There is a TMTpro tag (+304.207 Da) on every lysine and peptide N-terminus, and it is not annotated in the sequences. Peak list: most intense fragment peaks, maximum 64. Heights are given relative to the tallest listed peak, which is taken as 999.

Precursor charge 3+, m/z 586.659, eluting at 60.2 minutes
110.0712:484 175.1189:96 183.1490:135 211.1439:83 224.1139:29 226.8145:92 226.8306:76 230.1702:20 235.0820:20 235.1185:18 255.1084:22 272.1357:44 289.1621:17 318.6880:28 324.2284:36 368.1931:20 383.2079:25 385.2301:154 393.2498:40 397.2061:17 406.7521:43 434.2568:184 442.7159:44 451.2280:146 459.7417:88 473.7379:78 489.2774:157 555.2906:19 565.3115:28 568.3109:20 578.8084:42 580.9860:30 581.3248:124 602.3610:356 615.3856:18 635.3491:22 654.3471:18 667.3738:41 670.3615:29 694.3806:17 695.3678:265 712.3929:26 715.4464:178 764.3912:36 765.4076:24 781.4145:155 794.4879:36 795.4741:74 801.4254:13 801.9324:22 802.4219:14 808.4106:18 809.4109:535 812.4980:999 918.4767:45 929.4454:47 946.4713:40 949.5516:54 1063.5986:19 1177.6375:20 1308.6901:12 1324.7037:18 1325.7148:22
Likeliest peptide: EFNNHPILSLNR
How sure: near certain
Calculated monoisotopic mass: 1756.9545 Da; Share of listed intensity explained: 80%; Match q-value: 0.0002; Taxon: Bdellovibrio bacteriovorus; Order taken from the database: S9-L10
Ion assignments: 110.0712 imm. H; 175.1189 y(1); 183.1490 internal-PI-28; 211.1439 internal-PI; 235.1185 internal-HP; 272.1357 y(2)-17; 289.1621 y(2); 324.2284 internal-PIL; 406.7521 y(7)^2; 434.2568 b(1); 473.7379 b(5)^2; 489.2774 y(4); 578.8084 b(7)^2; 580.9860 precursor-17^3; 581.3248 b(2); 602.3610 y(5); 635.3491 b(8)^2; 654.3471 y(11)-17^2; 667.3738 a(3); 695.3678 b(3); 715.4464 y(6); 781.4145 a(4); 794.4879 y(7)-18; 795.4741 y(7)-17; 809.4109 b(4); 812.4980 y(7); 918.4767 a(5); 929.4454 b(5)-17; 946.4713 b(5); 949.5516 y(8); 1063.5986 y(9); 1177.6375 y(10); 1324.7037 y(11); 1325.7148 y(11) isotope

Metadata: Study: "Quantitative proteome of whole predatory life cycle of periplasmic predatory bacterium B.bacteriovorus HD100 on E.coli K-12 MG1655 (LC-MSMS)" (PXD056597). organism=Bdellovibrio bacteriovorus HD100. The sample: strain: HD100 and K-12 MG1655; material: cell pellet; genotype: wild type; medium: Ca/HEPES buffer. Proteolytic enzyme: trypsin. Mass spectrometer used: Orbitrap Fusion Lumos.